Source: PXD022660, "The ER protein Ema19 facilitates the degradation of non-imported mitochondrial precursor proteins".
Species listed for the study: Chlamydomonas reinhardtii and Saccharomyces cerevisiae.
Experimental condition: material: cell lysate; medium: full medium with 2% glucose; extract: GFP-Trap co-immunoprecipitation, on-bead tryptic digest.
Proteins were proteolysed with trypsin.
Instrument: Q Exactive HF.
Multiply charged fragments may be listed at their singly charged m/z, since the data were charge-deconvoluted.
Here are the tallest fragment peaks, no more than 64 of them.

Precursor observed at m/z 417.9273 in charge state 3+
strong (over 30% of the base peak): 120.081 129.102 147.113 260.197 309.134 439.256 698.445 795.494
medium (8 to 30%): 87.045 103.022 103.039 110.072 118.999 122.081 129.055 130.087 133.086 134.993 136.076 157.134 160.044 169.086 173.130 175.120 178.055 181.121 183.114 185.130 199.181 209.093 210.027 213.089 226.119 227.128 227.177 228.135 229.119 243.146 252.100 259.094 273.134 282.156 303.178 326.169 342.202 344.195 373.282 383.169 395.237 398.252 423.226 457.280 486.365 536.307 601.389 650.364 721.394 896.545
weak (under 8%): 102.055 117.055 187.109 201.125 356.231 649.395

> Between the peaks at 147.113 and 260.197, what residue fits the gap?
The separation is 113.084, consistent with leucine or isoleucine (L/I) at residue mass 113.084.

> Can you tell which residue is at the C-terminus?
K, that is, lysine.

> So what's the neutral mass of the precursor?
A neutral mass of 1250.760 Da follows from (m/z − 1.00728) × 3.

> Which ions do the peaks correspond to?
129.102 (y(1)-H2O), 130.087 (y(1)-NH3), 147.113 (y(1)), 228.135 (b(2)), 260.197 (y(2)), 326.169 (int. PDI), 342.202 (int. DIL), 344.195 (int. NKT), 356.231 (b(3)), 373.282 (y(3)), 398.252 (y(7)++), 423.226 (int. PPDI), 439.256 (int. PDIL), 457.280 (b(4)), 486.365 (y(4)), 536.307 (int. PPDIL), 601.389 (y(5)), 649.395 (int. PPDILI), 698.445 (y(6)), 795.494 (y(7)), 896.545 (y(8))

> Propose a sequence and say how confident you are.
LNKTPPDILIK
How sure: high, 99%
Also possible: none found

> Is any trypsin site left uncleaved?
Missed after K3; count 1.

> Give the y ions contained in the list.
y1, y2, y3, y4, y5, y6, y7 and y8.

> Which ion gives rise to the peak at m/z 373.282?
The signal at m/z 373.282 is annotated y(3): the last 3 residues (LIK), charge 1+.